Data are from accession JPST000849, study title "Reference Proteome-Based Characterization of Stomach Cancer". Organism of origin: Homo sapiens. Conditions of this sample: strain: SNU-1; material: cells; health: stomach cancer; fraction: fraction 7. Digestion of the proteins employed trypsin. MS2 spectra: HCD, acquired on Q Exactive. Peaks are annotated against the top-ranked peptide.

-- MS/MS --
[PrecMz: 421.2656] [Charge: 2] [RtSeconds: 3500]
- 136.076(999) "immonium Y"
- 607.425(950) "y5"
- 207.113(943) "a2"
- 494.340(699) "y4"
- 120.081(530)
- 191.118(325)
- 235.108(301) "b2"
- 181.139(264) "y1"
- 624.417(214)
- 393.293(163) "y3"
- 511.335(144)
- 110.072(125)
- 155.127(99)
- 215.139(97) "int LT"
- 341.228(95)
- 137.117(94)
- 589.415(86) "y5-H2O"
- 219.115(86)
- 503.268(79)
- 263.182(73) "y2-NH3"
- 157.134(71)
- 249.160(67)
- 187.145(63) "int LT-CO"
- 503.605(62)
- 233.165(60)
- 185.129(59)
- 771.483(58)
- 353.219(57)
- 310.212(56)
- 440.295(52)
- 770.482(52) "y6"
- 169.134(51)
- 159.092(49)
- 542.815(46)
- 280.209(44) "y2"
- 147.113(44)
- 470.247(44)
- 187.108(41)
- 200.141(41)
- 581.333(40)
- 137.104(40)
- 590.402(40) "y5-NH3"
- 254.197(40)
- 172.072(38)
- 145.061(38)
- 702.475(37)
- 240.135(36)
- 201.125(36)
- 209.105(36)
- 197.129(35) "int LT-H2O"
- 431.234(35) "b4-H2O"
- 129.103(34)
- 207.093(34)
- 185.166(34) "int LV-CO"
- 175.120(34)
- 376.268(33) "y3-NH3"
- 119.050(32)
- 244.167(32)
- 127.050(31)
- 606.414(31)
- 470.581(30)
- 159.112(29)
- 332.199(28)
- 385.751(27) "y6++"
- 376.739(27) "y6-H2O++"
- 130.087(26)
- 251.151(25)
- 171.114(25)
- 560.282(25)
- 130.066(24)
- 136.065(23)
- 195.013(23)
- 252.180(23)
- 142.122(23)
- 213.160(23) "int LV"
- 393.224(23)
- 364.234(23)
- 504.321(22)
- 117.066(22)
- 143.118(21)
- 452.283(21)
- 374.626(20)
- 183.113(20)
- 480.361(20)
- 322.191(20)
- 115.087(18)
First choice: AYLTLVR[Label:13C(6)]
Conf.: 0.99
Formula: C33[13C]6H66N10O10; Precursor error: +0.2 ppm; Matched intensity: 57%; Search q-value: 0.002; Organism: Homo sapiens; Precursor neutral mass: 840.517 Da; Residues whose order the peaks leave open: none